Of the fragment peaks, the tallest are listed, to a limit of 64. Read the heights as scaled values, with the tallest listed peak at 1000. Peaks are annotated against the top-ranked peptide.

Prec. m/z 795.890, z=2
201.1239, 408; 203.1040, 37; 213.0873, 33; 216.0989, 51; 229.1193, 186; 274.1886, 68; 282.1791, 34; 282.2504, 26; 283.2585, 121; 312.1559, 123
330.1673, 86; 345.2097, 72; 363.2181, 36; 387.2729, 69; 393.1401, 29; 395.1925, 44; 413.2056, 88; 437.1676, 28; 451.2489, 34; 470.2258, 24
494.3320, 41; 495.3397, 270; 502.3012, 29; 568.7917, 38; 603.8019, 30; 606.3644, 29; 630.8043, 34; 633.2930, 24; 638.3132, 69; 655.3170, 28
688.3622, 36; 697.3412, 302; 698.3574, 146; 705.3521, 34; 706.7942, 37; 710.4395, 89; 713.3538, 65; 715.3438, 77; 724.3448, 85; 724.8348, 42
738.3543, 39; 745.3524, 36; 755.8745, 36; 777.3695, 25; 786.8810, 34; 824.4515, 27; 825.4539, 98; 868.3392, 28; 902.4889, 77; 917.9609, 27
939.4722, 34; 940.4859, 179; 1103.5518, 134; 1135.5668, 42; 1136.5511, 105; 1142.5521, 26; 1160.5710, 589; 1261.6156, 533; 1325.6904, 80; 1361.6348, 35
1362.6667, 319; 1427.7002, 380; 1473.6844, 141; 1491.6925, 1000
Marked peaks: 283.2585 (y2 +K(+4.03)K(+4.03)); 495.3397 (y4 +PD); 825.4539 (y7 +DSQ); 940.4859 (y8 +D); 1103.5518 (y9 +Y); 1160.5710 (y10 +G); 1261.6156 (y11 +T); 1362.6667 (y12 +T); 229.1193 (b2 +DL); 330.1673 (b3 +T); 1142.5521 (y10-18); 312.1559 (b3-18); 413.2056 (b4-18); 470.2258 (b5-18); 633.2930 (b6-18); 201.1239 (a2); 786.8810 (precursor-18^2+); 203.1040 (int(TT)); 213.0873 (int(PD)); 216.0989 (int(SQ)); 345.2097 (int(PDK(+4.03))); 437.1676 (int(TGYD))
Proposed peptide: DLTTGYDDSQPDK(+4.03)K(+4.03), firm
Modifications: a SILAC label on K13 and a SILAC label on K14 | Formula: C66H95[2H]8N17O28 | Bonds covered: 8 of 13 | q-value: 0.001 | Source protein: Phosphopentomutase (PGM2, Q96G03) | Residues whose order the peaks leave open: D1-L2, D8-Q10, P11-D12

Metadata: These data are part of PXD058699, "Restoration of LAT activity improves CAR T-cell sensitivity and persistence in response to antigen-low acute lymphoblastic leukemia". Biological source: Homo sapiens. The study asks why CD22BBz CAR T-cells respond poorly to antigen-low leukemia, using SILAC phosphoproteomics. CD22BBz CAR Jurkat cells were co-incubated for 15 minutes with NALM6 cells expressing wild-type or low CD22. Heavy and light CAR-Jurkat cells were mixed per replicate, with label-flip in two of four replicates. Peptides were produced with trypsin as the protease. Instrument used: Q Exactive HF-X. Charge deconvolution was applied to those fragments whose charge was readable.